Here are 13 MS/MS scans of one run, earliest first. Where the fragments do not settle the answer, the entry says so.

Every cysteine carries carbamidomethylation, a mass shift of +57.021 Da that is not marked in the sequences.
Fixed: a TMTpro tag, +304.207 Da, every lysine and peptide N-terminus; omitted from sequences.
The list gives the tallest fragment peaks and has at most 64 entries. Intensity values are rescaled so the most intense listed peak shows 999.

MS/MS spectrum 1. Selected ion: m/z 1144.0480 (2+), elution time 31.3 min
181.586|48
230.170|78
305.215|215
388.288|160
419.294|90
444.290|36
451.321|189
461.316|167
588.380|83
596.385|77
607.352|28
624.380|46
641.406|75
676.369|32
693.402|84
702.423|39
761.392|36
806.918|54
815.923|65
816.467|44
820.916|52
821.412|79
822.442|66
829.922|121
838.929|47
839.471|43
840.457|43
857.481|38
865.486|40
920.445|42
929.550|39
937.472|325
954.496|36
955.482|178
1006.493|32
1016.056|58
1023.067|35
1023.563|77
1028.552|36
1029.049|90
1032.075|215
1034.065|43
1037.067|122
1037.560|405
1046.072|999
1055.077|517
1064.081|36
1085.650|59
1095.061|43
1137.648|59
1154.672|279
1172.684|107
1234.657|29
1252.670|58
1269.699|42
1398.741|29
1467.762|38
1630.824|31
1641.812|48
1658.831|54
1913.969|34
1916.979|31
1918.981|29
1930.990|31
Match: RYS[Phospho]EDS[Phospho]RINNHK
Probability correct: 99%
Calculated monoisotopic mass: 2286.0805 Da
Precursor mass error: +0.4 ppm
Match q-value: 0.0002
Residues whose order the peaks leave open: S3-S6
Assigned peaks:
b5-H3PO4 937.472
y7-H3PO4 1154.672
intact tag 305.215
y1 451.321
b1 461.316
b3-H3PO4 693.402
y2 588.380
a2 596.385
b4-H3PO4 822.442
y6 1085.650
b2 624.380
y4 816.467
parent-H3PO4 2+ 1095.061
y8-H3PO4 1269.699
y3 702.423
y5 929.550
y9-H3PO4 1398.741
b2-NH3 607.352

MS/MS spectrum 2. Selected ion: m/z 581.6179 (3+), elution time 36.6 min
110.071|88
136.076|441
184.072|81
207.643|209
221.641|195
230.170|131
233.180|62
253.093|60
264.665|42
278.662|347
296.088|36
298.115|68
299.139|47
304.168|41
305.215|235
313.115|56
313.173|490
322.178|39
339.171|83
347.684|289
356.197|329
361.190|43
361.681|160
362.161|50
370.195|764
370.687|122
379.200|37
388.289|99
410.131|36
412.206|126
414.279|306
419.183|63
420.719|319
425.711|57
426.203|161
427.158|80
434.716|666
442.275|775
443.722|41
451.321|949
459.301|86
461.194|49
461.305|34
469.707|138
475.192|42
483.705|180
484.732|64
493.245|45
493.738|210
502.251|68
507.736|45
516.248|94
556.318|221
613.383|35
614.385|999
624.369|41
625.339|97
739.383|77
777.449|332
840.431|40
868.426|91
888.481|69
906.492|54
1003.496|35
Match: HNS[Phospho]NEYYK
Probability correct: 99%
Calculated monoisotopic mass: 1741.8322 Da
Precursor mass error: -0.2 ppm
Residues whose order the peaks leave open: none
Assigned peaks:
y2 614.385
y1 451.321
b1 442.275
b4-H3PO4 2+ 370.195
b5-H3PO4 2+ 434.716
b3-H3PO4 2+ 313.173
immonium Y 136.076
b2 2+ 278.662
y3 777.449
a1 414.279
intact tag 305.215
b2 556.318
b1 2+ 221.641
b5 2+ 483.705
b3-H3PO4 625.339
b6-H3PO4 2+ 516.248
b5-H3PO4 868.426
immonium H 110.071
b4-H3PO4 739.383
y4-H2O 888.481
b4 2+ 419.183
y4 906.492
b3 2+ 362.161
b5-NH3 2+ 475.192

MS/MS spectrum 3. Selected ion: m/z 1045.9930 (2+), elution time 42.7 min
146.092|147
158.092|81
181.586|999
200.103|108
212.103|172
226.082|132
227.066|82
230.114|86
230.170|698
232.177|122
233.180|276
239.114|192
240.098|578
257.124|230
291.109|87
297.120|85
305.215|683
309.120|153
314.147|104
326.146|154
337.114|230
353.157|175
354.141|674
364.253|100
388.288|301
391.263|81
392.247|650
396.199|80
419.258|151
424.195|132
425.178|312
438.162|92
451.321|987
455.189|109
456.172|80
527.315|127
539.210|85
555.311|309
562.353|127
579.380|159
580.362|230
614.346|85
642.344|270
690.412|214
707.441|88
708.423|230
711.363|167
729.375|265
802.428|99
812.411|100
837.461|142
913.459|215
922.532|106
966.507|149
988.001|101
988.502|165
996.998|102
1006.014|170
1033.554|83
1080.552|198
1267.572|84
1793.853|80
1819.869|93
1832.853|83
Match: SYSSTT[Phospho]NEEQEK
Probability correct: 55%
Alternatives: SYSST[Phospho]TNEEQEK [40%]
Assigned peaks for the leading candidate:
y1 451.321
intact tag 305.215
b1 392.247
b2 555.311
b3 642.344
b4 729.375
y2 580.362
y3 708.423
b6-H3PO4 913.459
y3-H2O 690.412
y6 1080.552
b4-H2O 711.363
y5 966.507
y4 837.461
y2-H2O 562.353
a2 527.315
parent-H3PO4 2+ 996.998
b5-H2O 812.411
a1 364.253
a3 614.346

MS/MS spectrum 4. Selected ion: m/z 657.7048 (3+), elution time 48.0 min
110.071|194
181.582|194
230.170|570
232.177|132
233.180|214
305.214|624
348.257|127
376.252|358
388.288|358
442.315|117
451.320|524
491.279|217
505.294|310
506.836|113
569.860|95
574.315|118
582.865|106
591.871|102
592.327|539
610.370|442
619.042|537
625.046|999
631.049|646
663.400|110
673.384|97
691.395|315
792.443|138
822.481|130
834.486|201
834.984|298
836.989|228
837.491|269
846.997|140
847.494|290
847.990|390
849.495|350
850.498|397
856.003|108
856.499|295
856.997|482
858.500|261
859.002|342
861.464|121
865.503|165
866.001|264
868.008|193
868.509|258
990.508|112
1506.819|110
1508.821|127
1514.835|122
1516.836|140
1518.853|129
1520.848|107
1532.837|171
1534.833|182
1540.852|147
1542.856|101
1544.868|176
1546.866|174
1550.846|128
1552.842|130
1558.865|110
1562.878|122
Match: AESVTS[Phospho]EKK
Probability correct: 95%
Calculated monoisotopic mass: 1970.0907 Da
Precursor mass error: +0.9 ppm
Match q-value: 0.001
Residues whose order the peaks leave open: none
Assigned peaks:
parent-H3PO4 3+ 625.046
intact tag 305.214
b3 592.327
y1 451.320
b1 376.252
b4 691.395
b2 505.294
b5 792.443
a1 348.257
b6-H3PO4 861.464
b3-H2O 574.315
y2 2+ 442.315
y3 2+ 506.836
b7-H3PO4 990.508
a4 663.400
y5-H3PO4 2+ 591.871
b4-H2O 673.384

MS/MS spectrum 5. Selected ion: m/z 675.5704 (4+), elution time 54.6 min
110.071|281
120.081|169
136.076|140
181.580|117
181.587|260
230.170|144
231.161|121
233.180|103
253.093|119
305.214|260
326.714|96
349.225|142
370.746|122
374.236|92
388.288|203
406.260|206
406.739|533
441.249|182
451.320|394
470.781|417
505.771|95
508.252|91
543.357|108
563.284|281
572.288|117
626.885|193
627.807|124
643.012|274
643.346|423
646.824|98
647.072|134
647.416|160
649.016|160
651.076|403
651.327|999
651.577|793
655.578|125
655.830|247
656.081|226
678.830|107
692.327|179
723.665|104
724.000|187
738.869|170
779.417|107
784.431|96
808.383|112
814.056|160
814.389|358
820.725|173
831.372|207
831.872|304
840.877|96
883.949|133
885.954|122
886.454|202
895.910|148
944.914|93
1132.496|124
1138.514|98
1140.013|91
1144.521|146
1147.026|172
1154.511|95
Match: RVHDS[Phospho]EDEEYDEFGRK
Probability correct: 99%
Calculated monoisotopic mass: 2698.2521 Da
Precursor mass error: +0.1 ppm
Residues whose order the peaks leave open: V2-H3, S5-D7, E8-D11, F13-R15
Assigned peaks:
parent-H3PO4 4+ isotope 651.327
parent-H3PO4 4+ 2nd isotope 651.577
b4 2+ 406.739
y5 2+ 470.781
parent-H3PO4 4+ 651.076
y1 451.320
b11-H3PO4 2+ isotope 831.872
immonium H 110.071
b7-H3PO4 2+ 563.284
intact tag 305.214
b11-H3PO4 2+ 831.372
y4 2+ 406.260
b5-H3PO4 2+ 441.249
b9-H3PO4 2+ 692.327
y9 2+ 738.869
immonium F 120.081
y3-NH3 647.416
b3 2+ 349.225
immonium Y 136.076
b8-H3PO4 2+ 627.807
b1 2+ 231.161
b2-NH3 543.357
b6-H3PO4 2+ 505.771

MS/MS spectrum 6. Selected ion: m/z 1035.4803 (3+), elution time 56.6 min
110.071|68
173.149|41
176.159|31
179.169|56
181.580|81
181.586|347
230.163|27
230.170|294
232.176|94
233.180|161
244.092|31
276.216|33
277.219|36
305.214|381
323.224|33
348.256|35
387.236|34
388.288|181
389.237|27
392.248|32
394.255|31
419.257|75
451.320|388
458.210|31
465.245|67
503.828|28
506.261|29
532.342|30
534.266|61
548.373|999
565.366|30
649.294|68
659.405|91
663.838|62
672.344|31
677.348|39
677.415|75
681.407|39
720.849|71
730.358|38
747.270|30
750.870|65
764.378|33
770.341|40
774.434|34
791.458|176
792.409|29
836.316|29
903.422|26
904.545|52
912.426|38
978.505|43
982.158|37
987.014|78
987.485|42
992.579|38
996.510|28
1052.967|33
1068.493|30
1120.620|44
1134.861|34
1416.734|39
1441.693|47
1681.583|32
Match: CS[Phospho]DKEDDSPM[Oxidation]DESINEPK
Probability correct: 95%
Calculated monoisotopic mass: 3103.4185 Da
Precursor mass error: +0.2 ppm
Residues whose order the peaks leave open: S2-D3, K4-D11, E12-S13
Assigned peaks:
y2 548.373
y1 451.320
intact tag 305.214
y4 791.458
y3-H2O 659.405
y3 677.415
b7-H3PO4 2+ 720.849
b3-H3PO4 649.294
b1 465.245
b2-H3PO4 534.266
y5 904.545
y7 1120.620
y4-NH3 774.434
int NE 244.092
b3 747.270
int DKED 792.409

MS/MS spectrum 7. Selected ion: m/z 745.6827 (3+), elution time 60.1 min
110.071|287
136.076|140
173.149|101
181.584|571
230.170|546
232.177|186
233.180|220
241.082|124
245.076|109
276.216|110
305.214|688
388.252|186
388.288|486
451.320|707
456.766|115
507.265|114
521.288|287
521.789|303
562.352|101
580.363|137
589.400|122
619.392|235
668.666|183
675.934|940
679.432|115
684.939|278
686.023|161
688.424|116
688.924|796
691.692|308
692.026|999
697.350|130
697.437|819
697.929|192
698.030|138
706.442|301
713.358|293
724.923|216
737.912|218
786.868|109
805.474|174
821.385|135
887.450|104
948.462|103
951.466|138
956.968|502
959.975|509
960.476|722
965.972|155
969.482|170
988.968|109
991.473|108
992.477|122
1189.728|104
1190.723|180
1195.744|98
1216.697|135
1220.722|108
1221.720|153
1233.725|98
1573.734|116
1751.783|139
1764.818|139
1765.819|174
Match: M[Oxidation]LS[Phospho]ESMDESSMRK
Probability correct: 50%
Alternatives: M[Oxidation]LSES[Phospho]MDESSMRK [35%]; anything else [15%]
Assigned peaks for the leading candidate:
y1 451.320
intact tag 305.214
y6 2+ isotope 521.789
y6 2+ 521.288
y5 2+ 456.766
y11-H3PO4 2+ 786.868

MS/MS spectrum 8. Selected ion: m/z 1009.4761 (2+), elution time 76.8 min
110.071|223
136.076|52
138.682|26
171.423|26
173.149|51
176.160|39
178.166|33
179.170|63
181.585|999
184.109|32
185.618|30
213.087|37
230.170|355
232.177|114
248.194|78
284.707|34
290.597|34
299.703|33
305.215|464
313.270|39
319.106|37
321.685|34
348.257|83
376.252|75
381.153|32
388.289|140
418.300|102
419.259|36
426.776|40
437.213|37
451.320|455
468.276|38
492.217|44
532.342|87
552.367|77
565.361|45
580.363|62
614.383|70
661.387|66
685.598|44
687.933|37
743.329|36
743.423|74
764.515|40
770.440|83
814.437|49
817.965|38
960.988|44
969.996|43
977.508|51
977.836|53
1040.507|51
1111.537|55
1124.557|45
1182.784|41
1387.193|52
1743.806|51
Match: LNEMS[Phospho]SNDEYK
Probability correct: 70%
Alternatives: LNEMSS[Phospho]NDEYK [25%]
Assigned peaks for the leading candidate:
intact tag 305.215
y1 451.320
b1 418.300
b2 532.342
y3 743.423
y2 614.383
b3 661.387
immonium Y 136.076

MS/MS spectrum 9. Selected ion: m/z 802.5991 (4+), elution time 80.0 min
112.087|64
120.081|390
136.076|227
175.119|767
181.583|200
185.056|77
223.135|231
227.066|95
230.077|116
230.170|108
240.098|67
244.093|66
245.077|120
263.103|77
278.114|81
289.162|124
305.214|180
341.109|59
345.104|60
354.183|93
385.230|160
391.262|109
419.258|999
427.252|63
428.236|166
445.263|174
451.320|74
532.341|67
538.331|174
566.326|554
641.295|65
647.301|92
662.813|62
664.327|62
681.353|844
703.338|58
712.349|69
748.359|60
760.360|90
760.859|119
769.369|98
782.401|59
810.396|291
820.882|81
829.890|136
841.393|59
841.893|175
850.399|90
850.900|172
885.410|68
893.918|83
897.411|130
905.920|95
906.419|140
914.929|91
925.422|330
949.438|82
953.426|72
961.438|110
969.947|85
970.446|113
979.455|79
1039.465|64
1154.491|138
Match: NFDEDNDQQYNVS[Phospho]FERDFDNRR
Probability correct: 95%
Calculated monoisotopic mass: 3206.3652 Da
Precursor mass error: +0.7 ppm
Residues whose order the peaks leave open: Q8-D17, F18-D19, N20-R21
Assigned peaks:
b1 419.258
b3 681.353
y1 175.119
b2 566.326
immonium F 120.081
b5 925.422
b4 810.396
y3 2+ 223.135
immonium Y 136.076
intact tag 305.214
y3 445.263
a2 538.331
y13-H3PO4 2+ isotope 850.900
y3-NH3 428.236
b7 1154.491
int DE 245.077
int DN 230.077
a1 391.262
int DE-H2O 227.066
y5 2+ 354.183
y13-H3PO4 2+ 850.399
int YN 278.114
int FD 263.103
int DQ 244.093
immonium R-NH3 112.087
b6 1039.465
y3-H2O 427.252
b3-NH3 664.327
int DND 345.104
a4 782.401

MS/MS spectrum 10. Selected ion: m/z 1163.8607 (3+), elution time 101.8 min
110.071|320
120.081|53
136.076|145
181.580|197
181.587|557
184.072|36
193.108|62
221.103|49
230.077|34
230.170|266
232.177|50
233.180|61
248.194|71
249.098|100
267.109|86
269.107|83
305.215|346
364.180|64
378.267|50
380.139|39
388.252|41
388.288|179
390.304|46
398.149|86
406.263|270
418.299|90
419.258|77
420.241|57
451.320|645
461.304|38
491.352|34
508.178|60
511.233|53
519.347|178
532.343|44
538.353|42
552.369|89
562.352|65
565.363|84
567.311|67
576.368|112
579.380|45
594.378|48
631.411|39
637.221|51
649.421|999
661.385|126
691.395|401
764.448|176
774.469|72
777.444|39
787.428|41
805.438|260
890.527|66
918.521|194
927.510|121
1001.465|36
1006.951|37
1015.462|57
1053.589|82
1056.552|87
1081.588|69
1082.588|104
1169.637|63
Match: TLGNNLY[Phospho]M[Oxidation]NNESGDEHMLEYDPTK
Probability correct: 35%
Alternatives: TLGNNLY[Phospho]MNNESGDEHM[Oxidation]LEYDPTK [30%]; TLGNNLYM[Oxidation]NNES[Phospho]GDEHMLEYDPTK [25%]
Assigned peaks for the leading candidate:
y3 649.421
y1 451.320
intact tag 305.215
immonium H 110.071
b1 406.263
b2 519.347
y4 764.448
immonium Y 136.076
y5 927.510
b3 576.368
int EH-H2O 249.098
y2 552.369
y6 1056.552
int EH 267.109
int EHM 398.149
int HM 269.107
y7 1169.637
int EHML 511.233
a1 378.267
b5-NH3 787.428
y3-H2O 631.411
int EHM-H2O 380.139
a2 491.352

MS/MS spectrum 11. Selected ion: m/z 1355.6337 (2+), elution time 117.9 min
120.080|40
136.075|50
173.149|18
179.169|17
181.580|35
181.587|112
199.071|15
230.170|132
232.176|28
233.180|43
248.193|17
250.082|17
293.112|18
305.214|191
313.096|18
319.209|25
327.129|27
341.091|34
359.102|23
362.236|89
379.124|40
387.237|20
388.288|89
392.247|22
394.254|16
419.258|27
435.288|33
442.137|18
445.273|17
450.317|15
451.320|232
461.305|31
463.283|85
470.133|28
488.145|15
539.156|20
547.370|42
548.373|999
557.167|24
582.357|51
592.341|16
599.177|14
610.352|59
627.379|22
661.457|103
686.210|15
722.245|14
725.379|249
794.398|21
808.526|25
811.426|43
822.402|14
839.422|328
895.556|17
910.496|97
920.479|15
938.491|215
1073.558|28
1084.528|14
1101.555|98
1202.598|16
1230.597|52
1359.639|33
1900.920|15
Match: GTFDNVYEES[Phospho]CESFLPK
Probability correct: 95%
Calculated monoisotopic mass: 2709.2530 Da
Precursor mass error: -0.1 ppm
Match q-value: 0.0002
Residues whose order the peaks leave open: S10-E12
Assigned peaks:
y2 548.373
b5 839.422
b4 725.379
y1 451.320
b6 938.491
intact tag 305.214
y3 661.457
b7 1101.555
a6 910.496
b1 362.236
b2 463.283
b3 610.352
b8 1230.597
a3 582.357
immonium Y 136.075
a5 811.426
immonium F 120.080
b9 1359.639
a2 435.288
a7 1073.558
y4 808.526
int YE 293.112
y5 895.556
b2-H2O 445.273
a8 1202.598
b3-H2O 592.341
b6-H2O 920.479
b5-NH3 822.402
b7-NH3 1084.528

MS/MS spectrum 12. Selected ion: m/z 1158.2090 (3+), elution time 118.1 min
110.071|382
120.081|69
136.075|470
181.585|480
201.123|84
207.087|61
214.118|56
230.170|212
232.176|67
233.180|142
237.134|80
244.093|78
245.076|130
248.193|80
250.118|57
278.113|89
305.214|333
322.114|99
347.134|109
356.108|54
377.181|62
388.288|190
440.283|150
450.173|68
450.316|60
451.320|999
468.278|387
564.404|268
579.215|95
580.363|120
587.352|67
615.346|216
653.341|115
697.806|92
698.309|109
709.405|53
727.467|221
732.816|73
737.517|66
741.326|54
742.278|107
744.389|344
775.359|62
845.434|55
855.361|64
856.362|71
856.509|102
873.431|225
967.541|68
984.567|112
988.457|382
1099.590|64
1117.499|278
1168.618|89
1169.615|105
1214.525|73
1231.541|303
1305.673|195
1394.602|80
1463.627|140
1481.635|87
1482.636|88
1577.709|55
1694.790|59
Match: YFEEDENYSLVNYVHS[Phospho]DQEYIK
Probability correct: 99%
Calculated monoisotopic mass: 3471.6045 Da
Precursor mass error: +0.2 ppm
Residues whose order the peaks leave open: L10-S16
Assigned peaks:
y1 451.320
immonium Y 136.075
b1 468.278
b5 988.457
immonium H 110.071
b3 744.389
intact tag 305.214
b7 1231.541
b6 1117.499
y2 564.404
b4 873.431
y3 727.467
b2 615.346
y8-H3PO4 1305.673
a1 440.283
b9-H2O 1463.627
int ED 245.076
y8-H3PO4 2+ 653.341
y5 984.567
y7-H3PO4 isotope 1169.615
y4 856.509
int NY 278.113
y7-H3PO4 1168.618
b9 isotope 1482.636
b9 1481.635
int SL 201.123
b8 1394.602
int VH 237.134
int EN 244.093
b7-NH3 1214.525
immonium F 120.081
y5-NH3 967.541
a2 587.352
y6 1099.590
int VNY 377.181
int NY-CO 250.118
int VN 214.118
b10-NH3 1577.709
a4 845.434

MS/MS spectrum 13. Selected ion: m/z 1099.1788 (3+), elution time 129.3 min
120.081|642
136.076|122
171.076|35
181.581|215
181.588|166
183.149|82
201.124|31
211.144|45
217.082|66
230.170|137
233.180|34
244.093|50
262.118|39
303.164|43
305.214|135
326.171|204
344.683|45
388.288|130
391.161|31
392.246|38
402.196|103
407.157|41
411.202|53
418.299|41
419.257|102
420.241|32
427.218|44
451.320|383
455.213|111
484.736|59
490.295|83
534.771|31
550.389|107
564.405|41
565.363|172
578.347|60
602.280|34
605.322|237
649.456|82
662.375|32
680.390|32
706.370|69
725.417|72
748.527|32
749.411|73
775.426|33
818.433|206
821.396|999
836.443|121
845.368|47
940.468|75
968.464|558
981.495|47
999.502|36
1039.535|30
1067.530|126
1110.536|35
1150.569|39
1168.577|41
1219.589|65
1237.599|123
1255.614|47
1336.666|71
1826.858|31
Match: NADTDFVTSVPLDEFNEYSS[Phospho]DNK
Probability correct: 90%
Alternatives: NADTDFVTSVPLDEFNEYS[Phospho]SDNK [10%]
Calculated monoisotopic mass: 3294.5103 Da
Precursor mass error: +1.3 ppm
Residues whose order the peaks leave open: V10-S20
Assigned peaks for the leading candidate:
b5 821.396
immonium F 120.081
b6 968.464
y1 451.320
b3 605.322
int PLD 326.171
y2 565.363
intact tag 305.214
b7 1067.530
b9-H2O 1237.599
immonium Y 136.076
y5-H3PO4 836.443
int PLDE 455.213
b1 419.257
b2 490.295
int PL-CO 183.149
a6 940.468
y4-H3PO4 749.411
b10-H2O 1336.666
b4 706.370
int DT 217.082
int NE 244.093
b9 1255.614
int PL 211.144
int NEY 407.157
b8 1168.577
b8-H2O 1150.569
int FN 262.118
y6-H3PO4 999.502
int PLDEF 602.280
y3-H2O 662.375
y3 680.390
int EFN 391.161
int VT 201.124
a7 1039.535

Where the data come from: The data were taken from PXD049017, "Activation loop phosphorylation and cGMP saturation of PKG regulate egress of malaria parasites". Organism of origin: Plasmodium falciparum 3D7. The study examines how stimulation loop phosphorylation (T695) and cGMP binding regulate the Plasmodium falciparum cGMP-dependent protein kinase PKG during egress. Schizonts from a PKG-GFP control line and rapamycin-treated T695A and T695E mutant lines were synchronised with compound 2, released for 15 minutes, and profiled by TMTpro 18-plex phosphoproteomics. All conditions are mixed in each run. Conditions of this sample: strain: 3D7; material: schizonts; treatment: compound 2 for 2 h then washout for 15 min; extract: phosphopeptides (SMOAC TiO2 and Fe-NTA), high pH reversed-phase fraction; tmt mix: PKG-GFP control, pkg T695A and pkg T695E lines (rapamycin treated), 3 biological x 2 technical replicates; fraction: 4. Proteolytic enzyme: trypsin. Note that the data were acquired on Orbitrap Eclipse with HCD fragmentation.